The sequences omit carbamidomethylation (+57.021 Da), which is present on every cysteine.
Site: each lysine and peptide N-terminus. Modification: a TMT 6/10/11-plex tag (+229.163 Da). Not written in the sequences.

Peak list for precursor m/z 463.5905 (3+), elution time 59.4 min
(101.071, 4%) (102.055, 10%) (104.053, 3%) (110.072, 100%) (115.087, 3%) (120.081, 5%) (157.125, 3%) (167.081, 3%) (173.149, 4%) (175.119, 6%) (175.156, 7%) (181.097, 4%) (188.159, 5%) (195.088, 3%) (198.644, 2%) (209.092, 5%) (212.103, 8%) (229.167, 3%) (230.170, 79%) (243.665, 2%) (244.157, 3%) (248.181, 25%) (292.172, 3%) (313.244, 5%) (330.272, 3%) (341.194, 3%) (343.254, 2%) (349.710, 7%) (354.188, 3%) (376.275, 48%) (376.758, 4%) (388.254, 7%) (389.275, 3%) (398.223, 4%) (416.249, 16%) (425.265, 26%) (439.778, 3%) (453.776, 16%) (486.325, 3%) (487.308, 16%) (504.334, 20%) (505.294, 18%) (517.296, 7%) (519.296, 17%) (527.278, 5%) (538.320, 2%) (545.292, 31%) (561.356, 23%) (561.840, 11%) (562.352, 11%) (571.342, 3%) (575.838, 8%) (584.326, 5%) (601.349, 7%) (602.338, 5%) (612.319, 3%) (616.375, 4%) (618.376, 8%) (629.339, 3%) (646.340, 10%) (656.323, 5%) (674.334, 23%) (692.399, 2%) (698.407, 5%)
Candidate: WEEPNQK
Reliability: 99%
Modified residues: only the fixed ones; Chemical formula: C57[13C]8H99N13[15N]2O18; Precursor mass error: -0.4 ppm; Bond coverage: 6 of 6; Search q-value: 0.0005; Neutral mass: 1387.750 Da; Residues whose order the peaks leave open: none
Peak identities: 376.275 -> y1, 504.334 -> y2, 618.376 -> y3, 416.249 -> b1, 545.292 -> b2, 674.334 -> b3, 486.325 -> y2-H2O, 487.308 -> y2-NH3, 244.157 -> y2-NH3++, 601.349 -> y3-NH3, 698.407 -> y4-NH3, 527.278 -> b2-H2O, 656.323 -> b3-H2O, 388.254 -> a1, 517.296 -> a2, 646.340 -> a3, 101.071 -> Imm-Q, 102.055 -> Imm-E, 230.170 -> whole tag

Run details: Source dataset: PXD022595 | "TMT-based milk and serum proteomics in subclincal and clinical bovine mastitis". The biological material was derived from Bos taurus. Sample conditions: material: serum. The enzyme used for digestion was trypsin. The peptides were measured on Q Exactive.